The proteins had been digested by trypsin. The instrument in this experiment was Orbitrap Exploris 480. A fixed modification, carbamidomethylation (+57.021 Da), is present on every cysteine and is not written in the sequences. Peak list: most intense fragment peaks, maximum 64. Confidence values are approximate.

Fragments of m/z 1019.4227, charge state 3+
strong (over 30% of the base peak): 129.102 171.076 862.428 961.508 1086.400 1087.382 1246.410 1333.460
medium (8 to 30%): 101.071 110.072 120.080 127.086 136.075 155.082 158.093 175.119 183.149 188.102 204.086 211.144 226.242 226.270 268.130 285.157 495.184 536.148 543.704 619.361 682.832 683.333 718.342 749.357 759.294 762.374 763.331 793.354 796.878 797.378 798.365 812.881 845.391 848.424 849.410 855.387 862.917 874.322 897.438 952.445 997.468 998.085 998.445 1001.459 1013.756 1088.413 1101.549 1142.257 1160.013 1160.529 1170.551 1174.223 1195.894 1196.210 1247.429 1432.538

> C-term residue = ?
That is arginine (R).

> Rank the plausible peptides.
LPAHTVQDVKCDMEVSCPDDYTCCR (prob. 0.99)

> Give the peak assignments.
| m/z | ion |
|---|---|
| 101.071 | imm(Q) |
| 110.072 | imm(H) |
| 136.075 | imm(Y) |
| 158.093 | y1-NH3 |
| 175.119 | y1 |
| 183.149 | a2 |
| 211.144 | b2 |
| 495.184 | y3 |
| 536.148 | int CDME |
| 543.704 | y8 2+ |
| 619.361 | b6 |
| 682.832 | b12 2+ |
| 683.333 | b12 2+ iso1 |
| 759.294 | y5 |
| 812.881 | b14 2+ |
| 862.428 | b8 |
| 874.322 | y6 |
| 961.508 | b9 |
| 1013.756 | parent-NH3 3+ |
| 1086.400 | y8 |
| 1246.410 | y9 |
| 1333.460 | y10 |
| 1432.538 | y11 |